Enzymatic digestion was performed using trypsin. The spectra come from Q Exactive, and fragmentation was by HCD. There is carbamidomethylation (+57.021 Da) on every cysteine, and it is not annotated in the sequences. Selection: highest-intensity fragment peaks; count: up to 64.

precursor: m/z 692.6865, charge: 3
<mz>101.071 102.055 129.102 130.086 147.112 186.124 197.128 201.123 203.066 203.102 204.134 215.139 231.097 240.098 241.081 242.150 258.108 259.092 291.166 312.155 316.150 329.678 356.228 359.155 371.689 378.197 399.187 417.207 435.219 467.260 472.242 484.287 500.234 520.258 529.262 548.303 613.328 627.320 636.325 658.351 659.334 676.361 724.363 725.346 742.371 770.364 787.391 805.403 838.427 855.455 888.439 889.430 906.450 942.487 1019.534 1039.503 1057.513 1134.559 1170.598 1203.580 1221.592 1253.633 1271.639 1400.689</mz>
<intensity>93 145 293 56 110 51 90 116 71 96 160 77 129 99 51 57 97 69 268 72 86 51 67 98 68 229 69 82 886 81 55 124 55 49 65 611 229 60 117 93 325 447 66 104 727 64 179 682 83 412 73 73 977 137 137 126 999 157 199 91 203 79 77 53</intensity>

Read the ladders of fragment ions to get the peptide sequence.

Charge 3+ and m/z 692.6865 put the neutral mass of the precursor at 2075.038 Da.

y series, C-terminal end first, starting from the mass of water plus a proton (19.018):
y1 147.112: +128.094 = K
y2 204.134: +57.022 = G
y3 291.166: +87.032 = S
y4 378.197: +87.031 = S
y5 435.219: +57.022 = G
y6 548.303: +113.084 = L/I
y7 676.361: +128.058 = Q
y8 805.403: +129.042 = E
y9 906.450: +101.047 = T
y10 1019.534: +113.084 = L/I
y11 1134.559: +115.025 = D
y12 1221.592: +87.033 = S
Whole peptide (MH+) minus the last y ion: 854.45 = a stretch of undetermined residues

The b ions, taken from the N-terminus, build up from a proton (1.007):
b? 356.228: +355.221 = a stretch of undetermined residues
b? 484.287: +128.059 = Q
b? 613.328: +129.041 = E
b? 742.371: +129.043 = E
b? 855.455: +113.084 = L/I
b? 942.487: +87.032 = S
b? 1057.513: +115.026 = D
b? 1170.598: +113.085 = L/I
b? 1271.639: +101.041 = T
b? 1400.689: +129.050 = E

Putting the steps together: [355.221]QEELSDLTEQLGSSGK. This is not a full sequence. Each L may be isoleucine.

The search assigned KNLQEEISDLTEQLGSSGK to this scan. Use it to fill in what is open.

KNL weighs 355.222, for the gap of 355.221.
The whole peptide comes to 2075.038 Da, against 2075.038 measured.

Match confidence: firm, 99%
What each peak is:
m/z 1057.513: b9
m/z 906.450: y9
m/z 435.219: y5
m/z 742.371: b6
m/z 805.403: y8
m/z 548.303: y6
m/z 676.361: y7
m/z 855.455: b7
m/z 659.334: y7-NH3
m/z 129.102: y1-H2O
m/z 291.166: y3
m/z 378.197: y4
m/z 613.328: b5
m/z 1221.592: y12
m/z 1170.598: b10
m/z 787.391: y8-H2O
m/z 204.134: y2
m/z 1134.559: y11
m/z 102.055: E immonium
m/z 942.487: b8
m/z 1019.534: y10
m/z 231.097: int. TE
m/z 1039.503: b9-H2O
m/z 484.287: b4
m/z 636.325: b11++
m/z 201.123: int. IS
m/z 147.112: y1
m/z 725.346: b6-NH3
m/z 240.098: int. QE-H2O
m/z 359.155: int. TEQ
m/z 258.108: int. QE
m/z 203.102: int. TE-CO
m/z 658.351: y7-H2O
m/z 101.071: Q immonium
m/z 1203.580: y12-H2O
m/z 197.128: int. LT-H2O
m/z 316.150: int. ISD
m/z 838.427: b7-NH3
m/z 417.207: y5-H2O
m/z 467.260: b4-NH3
m/z 1253.633: b11-H2O
m/z 1271.639: b11
m/z 215.139: int. LT
m/z 888.439: y9-H2O
m/z 889.430: y9-NH3
m/z 203.066: int. SD
m/z 259.092: int. EE
m/z 371.689: b6++
m/z 356.228: b3
m/z 724.363: b6-H2O
m/z 529.262: b9++
m/z 627.320: b11-H2O++
m/z 242.150: int. LQ
m/z 130.086: y1-NH3
m/z 500.234: int. LQEE
m/z 472.242: int. LTEQ
m/z 1400.689: b12
m/z 186.124: y2-H2O
m/z 241.081: int. EE-H2O
m/z 329.678: y7-H2O++
m/z 520.258: b9-H2O++